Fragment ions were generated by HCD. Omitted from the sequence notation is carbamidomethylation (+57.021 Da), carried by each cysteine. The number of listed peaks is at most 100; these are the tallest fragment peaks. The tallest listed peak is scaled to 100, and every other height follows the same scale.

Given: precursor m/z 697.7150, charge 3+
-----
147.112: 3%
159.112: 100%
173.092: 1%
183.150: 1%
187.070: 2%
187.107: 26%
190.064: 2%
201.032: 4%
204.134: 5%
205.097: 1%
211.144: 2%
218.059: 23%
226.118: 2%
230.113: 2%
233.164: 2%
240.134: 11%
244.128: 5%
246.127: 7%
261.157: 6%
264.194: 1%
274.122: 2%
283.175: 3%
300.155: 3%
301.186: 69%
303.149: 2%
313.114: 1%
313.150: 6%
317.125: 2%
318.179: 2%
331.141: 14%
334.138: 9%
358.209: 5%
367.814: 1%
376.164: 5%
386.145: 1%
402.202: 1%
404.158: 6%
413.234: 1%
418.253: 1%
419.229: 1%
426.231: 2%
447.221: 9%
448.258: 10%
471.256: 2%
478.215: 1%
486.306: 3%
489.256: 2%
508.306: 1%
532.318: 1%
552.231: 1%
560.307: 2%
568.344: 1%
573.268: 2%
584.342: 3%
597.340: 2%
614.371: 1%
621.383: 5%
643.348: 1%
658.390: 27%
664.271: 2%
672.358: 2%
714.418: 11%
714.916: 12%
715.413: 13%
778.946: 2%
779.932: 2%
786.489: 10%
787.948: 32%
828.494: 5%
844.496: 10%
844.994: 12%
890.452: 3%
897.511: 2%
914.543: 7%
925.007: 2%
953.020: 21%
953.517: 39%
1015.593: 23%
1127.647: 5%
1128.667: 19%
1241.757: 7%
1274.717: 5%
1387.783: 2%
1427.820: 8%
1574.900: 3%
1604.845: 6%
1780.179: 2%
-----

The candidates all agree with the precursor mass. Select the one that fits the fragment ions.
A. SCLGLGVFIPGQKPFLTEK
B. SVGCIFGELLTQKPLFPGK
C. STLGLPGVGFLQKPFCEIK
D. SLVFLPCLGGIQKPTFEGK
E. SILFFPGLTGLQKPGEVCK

Choice B (SVGCIFGELLTQKPLFPGK).

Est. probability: 99%
Fragment ions: 147.112 y1, 204.134 y2, 301.186 y3, 448.258 y4, 658.390 y6, 786.489 y7, 914.543 y8, 1015.593 y9, 1128.667 y10, 1241.757 y11, 621.383 y11^2, 1427.820 y13, 714.418 y13^2, 1574.900 y14, 787.948 y14^2, 844.496 y15^2, 953.020 y17^2, 187.107 b2, 244.128 b3, 404.158 b4, 283.175 y3-H2O, 897.511 y8-NH3, 778.946 y14-H2O^2, 226.118 b3-H2O, 386.145 b4-H2O, 159.112 a2, 376.164 a4, 183.150 internal-PL-CO, 187.070 internal-GE, 190.064 internal-GC-CO, 205.097 internal-FG, 211.144 internal-PL, 218.059 internal-GC, 230.113 internal-TQ, 233.164 internal-IF-CO, 246.127 internal-CI-CO, 261.157 internal-IF, 274.122 internal-CI, 300.155 internal-GEL, 317.125 internal-VGC, 318.179 internal-IFG, 331.141 internal-GCI, 334.138 internal-FGE, 358.209 internal-TQK, 447.221 internal-IFGE, 486.306 internal-KPLF, 714.916 y13^2 iso1, 715.413 y13^2 iso2, 844.994 y15^2 iso1, 953.517 y17^2 iso1